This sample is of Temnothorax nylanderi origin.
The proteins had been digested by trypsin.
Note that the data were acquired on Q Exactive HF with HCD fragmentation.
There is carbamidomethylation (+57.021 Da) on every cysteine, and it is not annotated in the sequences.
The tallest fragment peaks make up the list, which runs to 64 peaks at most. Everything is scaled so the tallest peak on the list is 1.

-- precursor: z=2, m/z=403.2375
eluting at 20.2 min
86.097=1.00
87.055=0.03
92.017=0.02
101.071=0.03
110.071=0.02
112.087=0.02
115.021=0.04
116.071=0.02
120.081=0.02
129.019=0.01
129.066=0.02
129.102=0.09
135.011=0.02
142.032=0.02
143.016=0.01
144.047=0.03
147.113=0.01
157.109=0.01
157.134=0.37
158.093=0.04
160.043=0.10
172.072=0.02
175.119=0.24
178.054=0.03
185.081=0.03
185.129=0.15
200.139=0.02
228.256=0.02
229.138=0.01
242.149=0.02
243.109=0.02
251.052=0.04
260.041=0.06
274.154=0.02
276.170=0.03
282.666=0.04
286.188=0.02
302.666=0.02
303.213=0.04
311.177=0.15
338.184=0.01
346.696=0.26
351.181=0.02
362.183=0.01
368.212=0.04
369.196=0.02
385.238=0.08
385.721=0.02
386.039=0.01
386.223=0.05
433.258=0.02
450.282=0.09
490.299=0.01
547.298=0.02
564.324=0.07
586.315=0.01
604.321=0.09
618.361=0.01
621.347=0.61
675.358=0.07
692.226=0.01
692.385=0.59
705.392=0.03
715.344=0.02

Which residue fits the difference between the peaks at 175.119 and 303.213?
The gap equals 128.094 and corresponds to lysine (K), which has a residue mass of 128.095.

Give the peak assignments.
86.10 [Imm-L/I], 621.35 [y5], 692.39 [y6], 157.13 [a2], 346.70 [y6++], 175.12 [y1], 185.13 [b2], 311.18 [y5++], 604.32 [y5-NH3], 450.28 [y3], 675.36 [y6-NH3], 564.32 [y4], 282.67 [y4++], 303.21 [y2], 158.09 [y1-NH3], 276.17 [internal FK], 101.07 [internal AG-CO], 87.06 [Imm-N], 302.67 [y5-NH3++], 243.11 [internal AGN], 286.19 [y2-NH3], 120.08 [Imm-F], 172.07 [internal GN], 274.15 [y4-NH3++], 547.30 [y4-NH3], 242.15 [b3], 129.07 [internal AG], 433.26 [y3-NH3], 112.09 [Imm-R-NH3], 338.18 [b4-H2O], 157.11 [y1-H2O]

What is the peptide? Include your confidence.
LAGNFKR
Confidence: 99%
Not ruled out: n/a